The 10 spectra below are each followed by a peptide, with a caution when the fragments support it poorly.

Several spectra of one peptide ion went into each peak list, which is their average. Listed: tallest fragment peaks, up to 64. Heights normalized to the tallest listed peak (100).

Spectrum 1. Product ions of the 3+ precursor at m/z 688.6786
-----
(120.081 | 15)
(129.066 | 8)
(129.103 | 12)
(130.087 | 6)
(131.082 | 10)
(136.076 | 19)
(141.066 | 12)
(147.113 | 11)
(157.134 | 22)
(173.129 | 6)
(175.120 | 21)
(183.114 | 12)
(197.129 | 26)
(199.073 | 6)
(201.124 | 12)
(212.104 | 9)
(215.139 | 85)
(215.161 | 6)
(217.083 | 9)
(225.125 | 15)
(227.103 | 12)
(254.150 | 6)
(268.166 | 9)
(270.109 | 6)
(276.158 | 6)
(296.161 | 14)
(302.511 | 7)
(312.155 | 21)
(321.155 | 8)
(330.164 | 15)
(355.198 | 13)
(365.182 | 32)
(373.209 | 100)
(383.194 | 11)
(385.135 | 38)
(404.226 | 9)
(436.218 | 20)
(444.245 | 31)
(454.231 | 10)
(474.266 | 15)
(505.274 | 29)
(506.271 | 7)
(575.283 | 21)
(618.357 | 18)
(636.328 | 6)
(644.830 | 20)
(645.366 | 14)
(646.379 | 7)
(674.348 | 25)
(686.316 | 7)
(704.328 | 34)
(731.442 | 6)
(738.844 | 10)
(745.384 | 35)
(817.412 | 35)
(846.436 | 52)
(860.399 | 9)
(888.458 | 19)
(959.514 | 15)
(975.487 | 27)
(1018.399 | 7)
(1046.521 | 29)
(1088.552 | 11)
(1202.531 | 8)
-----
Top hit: C(cam)RTTTRELASALEMAPEK
Estimated confidence: high
Formula: C84H146N26O30S2
Intensity explained: 38%
Labelled peaks:
m/z 147.113: y1 +K
m/z 276.158: y2 +E
m/z 373.209: y3 +P
m/z 444.245: y4 +A
m/z 575.283: y5 +M
m/z 704.328: y6 +E
m/z 817.412: y7 +L
m/z 888.458: y8 +A
m/z 975.487: y9 +S
m/z 1046.521: y10 +A
m/z 644.830: y12(2+) +EL
m/z 745.384: b13(2+)
m/z 129.103: y1-18
m/z 130.087: y1-17
m/z 355.198: y3-18
m/z 686.316: y6-18
m/z 436.218: y8-17(2+)
m/z 636.328: y12-17(2+)
m/z 227.103: int PE

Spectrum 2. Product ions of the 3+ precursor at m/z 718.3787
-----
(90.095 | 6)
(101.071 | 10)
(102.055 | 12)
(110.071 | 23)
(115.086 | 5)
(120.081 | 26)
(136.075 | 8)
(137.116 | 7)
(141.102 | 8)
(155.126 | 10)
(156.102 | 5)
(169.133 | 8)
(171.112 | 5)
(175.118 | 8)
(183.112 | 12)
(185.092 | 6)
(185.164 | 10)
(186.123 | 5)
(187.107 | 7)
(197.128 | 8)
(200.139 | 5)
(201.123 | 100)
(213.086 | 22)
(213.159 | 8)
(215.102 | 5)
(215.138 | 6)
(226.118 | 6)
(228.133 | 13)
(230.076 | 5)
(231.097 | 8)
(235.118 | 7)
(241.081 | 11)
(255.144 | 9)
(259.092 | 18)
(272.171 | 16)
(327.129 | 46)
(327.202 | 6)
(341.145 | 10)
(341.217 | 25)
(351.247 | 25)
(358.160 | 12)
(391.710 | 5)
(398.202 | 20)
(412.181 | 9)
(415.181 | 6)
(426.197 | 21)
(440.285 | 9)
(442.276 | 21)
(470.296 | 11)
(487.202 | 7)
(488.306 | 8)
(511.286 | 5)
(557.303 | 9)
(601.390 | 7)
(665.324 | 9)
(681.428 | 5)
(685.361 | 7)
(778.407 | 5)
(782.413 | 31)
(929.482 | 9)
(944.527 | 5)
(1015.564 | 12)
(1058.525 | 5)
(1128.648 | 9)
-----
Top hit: DLEEIPDNVIADLDIHPVK(+8)
Estimated confidence: high
Formula: C89[13C]6H153N21[15N]2O33
Intensity explained: 41%
Protein: Lon protease (lon, P0A9M0)
Labelled peaks:
m/z 155.126: y1 +K(+8)
m/z 351.247: y3 +PV
m/z 488.306: y4 +H
m/z 601.390: y5 +I
m/z 944.527: y8 +DLD
m/z 1015.564: y9 +A
m/z 1128.648: y10 +I
m/z 358.160: b3 +DLE
m/z 487.202: b4 +E
m/z 137.116: y1-18
m/z 470.296: y4-18
m/z 201.123: a2
m/z 327.129: int PDN
m/z 327.202: int NVI
m/z 415.181: int ADLD
m/z 426.197: int PDNV
m/z 102.055: immonium E
m/z 110.071: immonium H

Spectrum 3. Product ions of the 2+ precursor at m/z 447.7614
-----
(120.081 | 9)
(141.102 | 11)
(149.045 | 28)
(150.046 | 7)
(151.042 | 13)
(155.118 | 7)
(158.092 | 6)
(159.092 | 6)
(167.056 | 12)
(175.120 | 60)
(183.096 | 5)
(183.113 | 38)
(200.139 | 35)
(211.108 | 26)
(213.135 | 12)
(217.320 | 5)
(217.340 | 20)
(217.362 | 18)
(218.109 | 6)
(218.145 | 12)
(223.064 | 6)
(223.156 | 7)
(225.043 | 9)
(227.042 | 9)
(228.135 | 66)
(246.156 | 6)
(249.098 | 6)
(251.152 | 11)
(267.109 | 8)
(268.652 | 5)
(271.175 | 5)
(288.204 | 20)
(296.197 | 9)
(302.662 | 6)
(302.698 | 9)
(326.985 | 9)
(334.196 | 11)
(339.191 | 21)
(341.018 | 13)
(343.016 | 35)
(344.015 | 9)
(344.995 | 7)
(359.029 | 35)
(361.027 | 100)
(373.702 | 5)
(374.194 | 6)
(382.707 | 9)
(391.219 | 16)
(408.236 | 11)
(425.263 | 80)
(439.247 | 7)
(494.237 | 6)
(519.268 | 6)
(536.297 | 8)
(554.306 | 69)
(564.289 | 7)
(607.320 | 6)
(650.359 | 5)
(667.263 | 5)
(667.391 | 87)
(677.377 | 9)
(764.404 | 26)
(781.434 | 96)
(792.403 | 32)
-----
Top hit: INLEHLR
Estimated confidence: high
Formula: C39H67N13O11
Intensity explained: 55%
Protein: Putative uncharacterized protein YgaQ (ygaQ, P76616)
Labelled peaks:
m/z 175.120: y1 +R
m/z 288.204: y2 +L
m/z 425.263: y3 +H
m/z 554.306: y4 +E
m/z 667.391: y5 +L
m/z 334.196: y5(2+)
m/z 781.434: y6 +N
m/z 391.219: y6(2+)
m/z 228.135: b2 +IN
m/z 607.320: b5 +LEH
m/z 158.092: y1-17
m/z 271.175: y2-17
m/z 408.236: y3-17
m/z 536.297: y4-18
m/z 268.652: y4-18(2+)
m/z 650.359: y5-17
m/z 764.404: y6-17
m/z 382.707: y6-17(2+)
m/z 211.108: b2-17
m/z 200.139: a2
m/z 439.247: p-17(2+)
m/z 223.156: int HL-28
m/z 249.098: int EH-18
m/z 251.152: int HL
m/z 267.109: int EH
m/z 494.237: int NLEH

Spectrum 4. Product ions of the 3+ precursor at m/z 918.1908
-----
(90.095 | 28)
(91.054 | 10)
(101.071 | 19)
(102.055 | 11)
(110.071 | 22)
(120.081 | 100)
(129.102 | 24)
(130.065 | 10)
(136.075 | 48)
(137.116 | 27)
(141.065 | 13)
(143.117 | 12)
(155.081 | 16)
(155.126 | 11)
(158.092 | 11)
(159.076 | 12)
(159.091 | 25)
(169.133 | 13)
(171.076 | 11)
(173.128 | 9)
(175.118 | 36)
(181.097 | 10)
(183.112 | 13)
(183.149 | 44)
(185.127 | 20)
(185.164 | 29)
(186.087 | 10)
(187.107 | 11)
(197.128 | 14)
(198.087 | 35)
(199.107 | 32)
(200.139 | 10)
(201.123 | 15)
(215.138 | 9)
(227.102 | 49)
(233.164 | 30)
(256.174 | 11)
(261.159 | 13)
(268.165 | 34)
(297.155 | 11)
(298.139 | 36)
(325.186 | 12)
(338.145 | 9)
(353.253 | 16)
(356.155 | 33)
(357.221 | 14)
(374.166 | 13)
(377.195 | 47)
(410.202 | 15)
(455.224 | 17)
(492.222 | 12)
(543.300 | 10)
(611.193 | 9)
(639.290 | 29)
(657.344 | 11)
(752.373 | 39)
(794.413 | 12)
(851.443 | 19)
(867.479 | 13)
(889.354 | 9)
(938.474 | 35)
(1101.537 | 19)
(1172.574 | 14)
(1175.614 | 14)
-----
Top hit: GTNTVIVLPIGIGQLGK(+8)DTPINWTTK(+8)
Estimated confidence: fairly high
Formula: C112[13C]12H206N28[15N]4O37
Intensity explained: 21%
Protein: Probable L,D-transpeptidase YbiS (ybiS, P0AAX8)
Labelled peaks:
m/z 155.126: y1 +K(+8)
m/z 256.174: y2 +T
m/z 357.221: y3 +T
m/z 543.300: y4 +W
m/z 657.344: y5 +N
m/z 867.479: y7 +PI
m/z 159.076: b2 +GT
m/z 374.166: b4 +NT
m/z 137.116: y1-18
m/z 141.065: b2-18
m/z 356.155: b4-18
m/z 455.224: b5-18
m/z 268.165: int PIG
m/z 325.186: int PIN
m/z 101.071: immonium Q
m/z 159.091: immonium W

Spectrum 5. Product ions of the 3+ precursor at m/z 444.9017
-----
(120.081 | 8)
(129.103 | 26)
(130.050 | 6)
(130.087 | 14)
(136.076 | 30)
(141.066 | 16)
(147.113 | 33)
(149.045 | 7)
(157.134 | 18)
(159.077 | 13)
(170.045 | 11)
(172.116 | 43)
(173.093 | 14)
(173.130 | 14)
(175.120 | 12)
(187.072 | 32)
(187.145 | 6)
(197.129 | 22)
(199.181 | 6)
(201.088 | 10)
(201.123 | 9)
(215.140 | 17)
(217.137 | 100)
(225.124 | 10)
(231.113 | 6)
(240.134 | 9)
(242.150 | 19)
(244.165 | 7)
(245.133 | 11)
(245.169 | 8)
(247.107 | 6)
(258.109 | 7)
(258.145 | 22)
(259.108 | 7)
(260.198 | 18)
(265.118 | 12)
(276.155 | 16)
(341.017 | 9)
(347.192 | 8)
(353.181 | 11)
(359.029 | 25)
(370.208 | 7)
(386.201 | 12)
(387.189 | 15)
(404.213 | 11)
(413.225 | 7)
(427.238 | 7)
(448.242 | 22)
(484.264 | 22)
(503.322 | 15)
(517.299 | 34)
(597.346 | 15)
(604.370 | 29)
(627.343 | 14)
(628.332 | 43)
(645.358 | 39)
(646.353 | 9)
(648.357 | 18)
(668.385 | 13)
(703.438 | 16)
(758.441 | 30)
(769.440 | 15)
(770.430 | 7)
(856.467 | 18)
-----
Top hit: IAEYSTALAHTR
Estimated confidence: fairly high
Formula: C58H93N17O19
Intensity explained: 14%
Labelled peaks:
m/z 175.120: y1 +R
m/z 413.225: y3 +HT
m/z 484.264: y4 +A
m/z 597.346: y5 +L
m/z 668.385: y6 +A
m/z 769.440: y7 +T
m/z 856.467: y8 +S
m/z 157.134: a2
m/z 136.076: immonium Y
m/z 770.430: y7+i

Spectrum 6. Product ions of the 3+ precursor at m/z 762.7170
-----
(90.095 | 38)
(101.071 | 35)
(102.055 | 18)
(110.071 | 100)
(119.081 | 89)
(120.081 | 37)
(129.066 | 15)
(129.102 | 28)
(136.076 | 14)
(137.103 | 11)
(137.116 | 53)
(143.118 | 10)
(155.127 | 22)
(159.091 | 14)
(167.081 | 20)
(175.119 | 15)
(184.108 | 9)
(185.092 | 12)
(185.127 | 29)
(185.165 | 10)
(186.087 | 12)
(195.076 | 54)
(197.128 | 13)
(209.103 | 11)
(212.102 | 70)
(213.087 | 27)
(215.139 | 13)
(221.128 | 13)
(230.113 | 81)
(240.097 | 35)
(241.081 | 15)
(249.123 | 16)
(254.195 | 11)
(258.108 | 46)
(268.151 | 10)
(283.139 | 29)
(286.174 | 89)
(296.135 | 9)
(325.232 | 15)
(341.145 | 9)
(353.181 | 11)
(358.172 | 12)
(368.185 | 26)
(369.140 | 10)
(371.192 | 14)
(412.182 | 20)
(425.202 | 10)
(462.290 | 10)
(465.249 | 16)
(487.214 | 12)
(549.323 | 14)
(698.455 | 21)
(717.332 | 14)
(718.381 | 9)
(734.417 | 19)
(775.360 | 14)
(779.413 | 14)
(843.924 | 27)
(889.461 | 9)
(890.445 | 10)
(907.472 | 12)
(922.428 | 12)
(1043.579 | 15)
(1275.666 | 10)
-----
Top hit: TQQEIPNAETMK(+8)QTESHAVK(+8)
Estimated confidence: high
Formula: C82[13C]12H156N24[15N]4O35S
Intensity explained: 45%
Protein: Uridine phosphorylase (udp, P12758)
Labelled peaks:
m/z 155.127: y1 +K(+8)
m/z 254.195: y2 +V
m/z 325.232: y3 +A
m/z 462.290: y4 +H
m/z 549.323: y5 +S
m/z 779.413: y7 +TE
m/z 907.472: y8 +Q
m/z 1043.579: y9 +K(+8)
m/z 1275.666: y11 +TM
m/z 843.924: y15(2+)
m/z 230.113: b2 +TQ
m/z 358.172: b3 +Q
m/z 487.214: b4 +E
m/z 137.116: y1-18
m/z 889.461: y8-18
m/z 890.445: y8-17
m/z 212.102: b2-18
m/z 213.087: b2-17
m/z 341.145: b3-17
m/z 283.139: int PNA
m/z 296.135: int SHA
m/z 353.181: int QEI-18
m/z 371.192: int QEI
m/z 412.182: int PNAE
m/z 101.071: immonium Q
m/z 102.055: immonium E
m/z 110.071: immonium H

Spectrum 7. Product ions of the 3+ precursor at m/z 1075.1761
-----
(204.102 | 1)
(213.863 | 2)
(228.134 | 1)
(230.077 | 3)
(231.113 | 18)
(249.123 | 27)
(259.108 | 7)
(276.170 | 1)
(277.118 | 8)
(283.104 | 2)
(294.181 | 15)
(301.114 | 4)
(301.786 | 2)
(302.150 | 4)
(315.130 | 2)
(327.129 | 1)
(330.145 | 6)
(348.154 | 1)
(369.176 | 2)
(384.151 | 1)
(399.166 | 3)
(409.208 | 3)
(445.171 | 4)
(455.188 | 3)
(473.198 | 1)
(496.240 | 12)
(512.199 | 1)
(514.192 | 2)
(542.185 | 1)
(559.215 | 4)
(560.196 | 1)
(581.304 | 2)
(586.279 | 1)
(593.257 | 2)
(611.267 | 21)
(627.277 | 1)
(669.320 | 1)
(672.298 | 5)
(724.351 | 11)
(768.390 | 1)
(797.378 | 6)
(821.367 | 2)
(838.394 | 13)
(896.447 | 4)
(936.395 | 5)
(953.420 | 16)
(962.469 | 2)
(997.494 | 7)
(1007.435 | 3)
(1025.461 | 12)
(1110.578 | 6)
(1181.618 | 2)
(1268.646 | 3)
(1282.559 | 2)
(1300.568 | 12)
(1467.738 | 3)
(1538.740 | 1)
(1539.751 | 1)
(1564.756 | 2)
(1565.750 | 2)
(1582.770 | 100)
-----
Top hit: LGIVKPWNST(ph)WFANTKEFADNLDSDFK
Estimated confidence: very low
Next best: LGIVKPWNS(ph)TWFANTKEFADNLDSDFK [very low]; LGIVKPWNSTWFANT(ph)KEFADNLDSDFK [very low]
The peaks do not settle the modification site.
Protein: Small ribosomal subunit protein uS3 (rpsC, P0A7V3)
Labelled peaks for the first candidate:
m/z 294.181: y2 +FK
m/z 409.208: y3 +D
m/z 496.240: y4 +S
m/z 611.267: y5 +D
m/z 724.351: y6 +L
m/z 838.394: y7 +N
m/z 953.420: y8 +D
m/z 1300.568: y11 +EFA
m/z 276.170: y2-18
m/z 593.257: y5-18
m/z 821.367: y7-17
m/z 936.395: y8-17
m/z 1007.435: y9-17
m/z 1282.559: y11-18
m/z 301.114: int ADN
m/z 330.145: int EFA-18
m/z 348.154: int EFA

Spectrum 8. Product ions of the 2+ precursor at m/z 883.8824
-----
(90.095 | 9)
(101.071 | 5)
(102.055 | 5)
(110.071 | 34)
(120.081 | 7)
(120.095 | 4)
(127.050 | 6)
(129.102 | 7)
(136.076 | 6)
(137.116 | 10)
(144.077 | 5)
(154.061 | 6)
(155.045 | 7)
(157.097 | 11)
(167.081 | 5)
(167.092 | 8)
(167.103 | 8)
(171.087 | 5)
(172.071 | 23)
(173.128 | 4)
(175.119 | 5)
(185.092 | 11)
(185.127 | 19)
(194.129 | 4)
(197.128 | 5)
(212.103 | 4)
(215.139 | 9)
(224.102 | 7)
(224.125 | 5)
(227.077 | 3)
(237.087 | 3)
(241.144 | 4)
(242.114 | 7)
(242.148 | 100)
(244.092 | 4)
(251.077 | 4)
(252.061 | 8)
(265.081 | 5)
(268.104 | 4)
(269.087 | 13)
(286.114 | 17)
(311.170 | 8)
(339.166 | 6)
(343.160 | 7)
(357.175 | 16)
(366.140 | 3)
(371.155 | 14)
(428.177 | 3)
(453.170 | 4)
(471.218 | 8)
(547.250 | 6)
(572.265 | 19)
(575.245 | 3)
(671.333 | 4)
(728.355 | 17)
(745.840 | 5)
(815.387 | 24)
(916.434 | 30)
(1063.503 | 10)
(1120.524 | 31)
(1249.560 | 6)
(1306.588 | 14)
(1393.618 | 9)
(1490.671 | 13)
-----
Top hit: NGNPSGEGFTSGVTN(deam)N(deam)GR
Estimated confidence: low
Next best: NGNPSGEGFTSGVTNN(deam)GR(cit) [very low]
The peaks do not settle the modification site.
Labelled peaks for the first candidate:
m/z 175.119: y1 +R
m/z 172.071: b2 +NG
m/z 286.114: b3 +N
m/z 547.250: y11-18(2+)
m/z 154.061: b2-18
m/z 155.045: b2-17
m/z 268.104: b3-18
m/z 269.087: b3-17
m/z 366.140: b4-17
m/z 453.170: b5-17
m/z 144.077: a2
m/z 102.055: immonium E
m/z 120.081: immonium F

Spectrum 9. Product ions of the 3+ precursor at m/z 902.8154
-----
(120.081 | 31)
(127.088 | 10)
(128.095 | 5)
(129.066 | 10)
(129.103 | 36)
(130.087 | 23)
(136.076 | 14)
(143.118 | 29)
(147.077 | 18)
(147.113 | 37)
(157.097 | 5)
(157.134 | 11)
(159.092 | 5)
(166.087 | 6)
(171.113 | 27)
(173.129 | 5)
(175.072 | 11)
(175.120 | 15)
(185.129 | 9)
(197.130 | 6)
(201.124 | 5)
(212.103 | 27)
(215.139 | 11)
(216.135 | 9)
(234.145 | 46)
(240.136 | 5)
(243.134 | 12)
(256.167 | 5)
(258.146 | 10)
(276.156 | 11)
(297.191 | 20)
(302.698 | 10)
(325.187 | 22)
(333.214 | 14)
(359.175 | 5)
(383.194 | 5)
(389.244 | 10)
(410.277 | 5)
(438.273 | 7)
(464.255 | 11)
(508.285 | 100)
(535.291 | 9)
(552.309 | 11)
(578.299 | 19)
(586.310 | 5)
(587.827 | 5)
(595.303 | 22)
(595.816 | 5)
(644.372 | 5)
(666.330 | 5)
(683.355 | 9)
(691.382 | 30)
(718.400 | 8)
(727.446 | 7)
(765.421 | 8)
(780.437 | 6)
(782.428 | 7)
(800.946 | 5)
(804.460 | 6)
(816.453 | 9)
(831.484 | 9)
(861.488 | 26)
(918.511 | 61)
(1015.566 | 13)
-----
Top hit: AEIM(ox)RGPVSVLYGKSSPGGLLNMVSK
Estimated confidence: fairly high
Formula: C118H200N32O36S2
Intensity explained: 67%
Protein: Ferrichrome outer membrane transporter/phage receptor (fhuA, P06971)
Labelled peaks:
m/z 147.113: y1 +K
m/z 234.145: y2 +S
m/z 333.214: y3 +V
m/z 464.255: y4 +M
m/z 578.299: y5 +N
m/z 691.382: y6 +L
m/z 804.460: y7 +L
m/z 861.488: y8 +G
m/z 918.511: y9 +G
m/z 1015.566: y10 +P
m/z 508.285: y10(2+)
m/z 129.103: y1-18
m/z 130.087: y1-17
m/z 216.135: y2-18
m/z 586.310: y12-18(2+)
m/z 143.118: int GL-28
m/z 147.077: int SS-28
m/z 171.113: int GL
m/z 175.072: int SS
m/z 197.130: int PV
m/z 212.103: int PGG
m/z 215.139: int EI-28
m/z 243.134: int EI
m/z 325.187: int PGGL
m/z 359.175: int LNM
m/z 438.273: int PGGLL
m/z 552.309: int PGGLLN
m/z 136.076: immonium Y

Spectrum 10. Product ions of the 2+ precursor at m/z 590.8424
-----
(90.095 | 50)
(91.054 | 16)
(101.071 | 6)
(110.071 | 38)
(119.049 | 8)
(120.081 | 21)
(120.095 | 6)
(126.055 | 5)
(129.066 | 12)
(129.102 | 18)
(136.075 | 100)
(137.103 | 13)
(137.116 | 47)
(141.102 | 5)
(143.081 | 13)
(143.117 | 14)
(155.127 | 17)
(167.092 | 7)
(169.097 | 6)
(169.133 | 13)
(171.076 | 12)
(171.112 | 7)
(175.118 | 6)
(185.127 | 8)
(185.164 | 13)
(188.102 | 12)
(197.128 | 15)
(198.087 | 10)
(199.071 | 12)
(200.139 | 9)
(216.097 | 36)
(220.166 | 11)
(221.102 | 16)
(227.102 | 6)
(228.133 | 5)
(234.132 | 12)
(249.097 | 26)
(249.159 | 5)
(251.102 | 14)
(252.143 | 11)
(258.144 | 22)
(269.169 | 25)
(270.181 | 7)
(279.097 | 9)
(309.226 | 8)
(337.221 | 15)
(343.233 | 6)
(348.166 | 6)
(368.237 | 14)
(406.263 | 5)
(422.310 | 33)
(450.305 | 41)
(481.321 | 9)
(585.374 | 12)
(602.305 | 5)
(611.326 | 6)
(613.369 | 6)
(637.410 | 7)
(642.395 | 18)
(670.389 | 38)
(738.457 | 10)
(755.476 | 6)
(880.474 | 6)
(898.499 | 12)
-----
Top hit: NTNITGVIVNK(+8)
Estimated confidence: high
Formula: C44[13C]6H89N13[15N]2O17
Intensity explained: 21%
Protein: Phosphate acetyltransferase (pta, P0A9M8)
Labelled peaks:
m/z 155.127: y1 +K(+8)
m/z 269.169: y2 +N
m/z 368.237: y3 +V
m/z 481.321: y4 +I
m/z 637.410: y6 +GV
m/z 738.457: y7 +T
m/z 216.097: b2 +NT
m/z 137.116: y1-18
m/z 252.143: y2-17
m/z 198.087: b2-18
m/z 199.071: b2-17
m/z 188.102: a2

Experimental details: Species of origin: Escherichia coli. Peptides were fragmented with HCD.